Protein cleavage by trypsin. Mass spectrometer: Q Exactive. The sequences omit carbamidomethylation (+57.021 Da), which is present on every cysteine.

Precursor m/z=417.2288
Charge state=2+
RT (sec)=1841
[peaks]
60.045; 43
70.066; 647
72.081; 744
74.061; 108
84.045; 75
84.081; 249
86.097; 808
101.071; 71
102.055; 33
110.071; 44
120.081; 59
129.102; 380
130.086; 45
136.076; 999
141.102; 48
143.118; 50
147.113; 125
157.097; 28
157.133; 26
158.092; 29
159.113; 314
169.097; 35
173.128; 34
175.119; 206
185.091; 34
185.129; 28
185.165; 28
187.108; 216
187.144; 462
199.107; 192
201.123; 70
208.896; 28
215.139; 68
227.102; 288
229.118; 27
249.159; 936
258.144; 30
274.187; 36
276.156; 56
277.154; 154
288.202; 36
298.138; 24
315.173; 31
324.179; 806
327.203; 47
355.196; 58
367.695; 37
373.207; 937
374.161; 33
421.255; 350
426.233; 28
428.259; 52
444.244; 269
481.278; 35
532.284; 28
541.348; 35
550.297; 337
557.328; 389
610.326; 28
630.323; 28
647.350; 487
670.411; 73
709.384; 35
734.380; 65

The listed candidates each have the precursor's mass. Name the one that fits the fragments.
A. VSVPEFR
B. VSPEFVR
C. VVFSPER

Candidate B: VSPEFVR. Compare the matched b and y ions: 6 for A, 9 for B and 3 for C.

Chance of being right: 99%
Fragment ions: 60.045 Imm-S, 70.066 Imm-P, 72.081 Imm-V, 84.045 Imm-E-H2O, 102.055 Imm-E, 120.081 Imm-F, 158.092 y1-NH3, 159.113 a2, 169.097 b2-H2O, 175.119 y1, 187.108 b2, 274.187 y2, 315.173 y5-H2O²⁺, 324.179 y5²⁺, 367.695 y6²⁺, 421.255 y3, 532.284 y4-H2O, 550.297 y4, 630.323 y5-NH3, 647.350 y5, 734.380 y6
Probable co-eluting peptide: YIIAPEK/2 at m/z 417.24, with 147.113 y1, 276.156 y2, 277.154 b2, 373.207 y3, 444.244 y4, 557.328 y5, 670.411 y6